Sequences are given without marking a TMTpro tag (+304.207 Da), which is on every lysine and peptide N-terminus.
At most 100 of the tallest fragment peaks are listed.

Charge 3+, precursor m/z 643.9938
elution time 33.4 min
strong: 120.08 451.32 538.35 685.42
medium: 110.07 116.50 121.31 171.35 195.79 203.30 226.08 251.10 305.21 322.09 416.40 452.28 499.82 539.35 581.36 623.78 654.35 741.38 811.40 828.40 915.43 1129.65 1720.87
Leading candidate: FSN[Deamidated]SSSSNEFSK
Certainty: confident, 98%
Modifications: deamidation on N3; Elemental formula: C71[13C]14H130N16[15N]4O30; Monoisotopic mass: 1928.9613 Da; Precursor mass error: -0.9 ppm; Backbone bonds with an ion: 8 of 11; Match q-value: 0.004; From protein: Filaggrin-2 (FLG2, Q5D862); Taxon: Homo sapiens; Neutral mass: 1928.960 Da
Annotation:
- 120.08: Imm-F
- 305.21: intact tag
- 451.32: y1
- 452.28: b1
- 538.35: y2
- 654.35: b3
- 685.42: y3
- 741.38: b4
- 828.40: b5
- 915.43: b6

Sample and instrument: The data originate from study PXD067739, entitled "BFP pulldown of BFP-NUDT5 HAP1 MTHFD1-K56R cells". Derived from Homo sapiens. Conditions of this sample: strain: HAP1; material: cells; genotype: MTHFD1 K56R; extract: BFP pulldown. The proteins were cleaved with trypsin. Recorded with HCD fragmentation (instrument: Orbitrap Fusion Lumos).